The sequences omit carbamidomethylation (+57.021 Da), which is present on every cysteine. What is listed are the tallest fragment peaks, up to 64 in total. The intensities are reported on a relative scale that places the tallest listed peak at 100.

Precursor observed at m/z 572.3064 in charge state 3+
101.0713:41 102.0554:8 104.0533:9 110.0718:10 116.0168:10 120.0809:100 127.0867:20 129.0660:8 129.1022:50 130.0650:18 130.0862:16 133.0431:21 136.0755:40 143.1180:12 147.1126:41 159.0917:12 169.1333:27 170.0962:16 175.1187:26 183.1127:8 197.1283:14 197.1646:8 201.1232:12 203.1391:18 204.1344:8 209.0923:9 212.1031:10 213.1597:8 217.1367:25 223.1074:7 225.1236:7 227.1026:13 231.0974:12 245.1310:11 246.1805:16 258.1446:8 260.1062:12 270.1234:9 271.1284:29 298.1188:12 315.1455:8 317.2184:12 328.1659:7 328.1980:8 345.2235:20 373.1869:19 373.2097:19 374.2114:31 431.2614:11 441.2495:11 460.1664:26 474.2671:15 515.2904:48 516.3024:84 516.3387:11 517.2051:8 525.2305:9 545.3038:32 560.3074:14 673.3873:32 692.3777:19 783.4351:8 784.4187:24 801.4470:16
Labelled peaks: y1 +K (147.1126), y3 +GL (317.2184), y4 +N (431.2614), y5 +E (560.3074), y6 +L (673.3873), y7 +Q (801.4470), b2 +IM (245.1310), b3 +Q (373.1869), y1-H2O (129.1022), y1-NH3 (130.0862), y7-H2O (783.4351), y7-NH3 (784.4187), a2 (217.1367), Imm-Q (101.0713), Imm-E (102.0554), Imm-M (104.0533), Imm-W (159.0917)
Peptide call: IMQWQNIQLENGLK
Certainty: firm
Mods: none; Chemical formula: C76H123N21O22S; Calculated monoisotopic mass: 1713.8872 Da; Mass error: +5.9 ppm; Matched intensity: 28%; Cleavages seen: 8 of 13; Protein's organism: Equus caballus

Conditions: The sample was sourced from Equus caballus. Sample details: material: synovial fluid; extract: ProteoMiner depleted. For digestion, trypsin was used. The measurements were made on Q Exactive.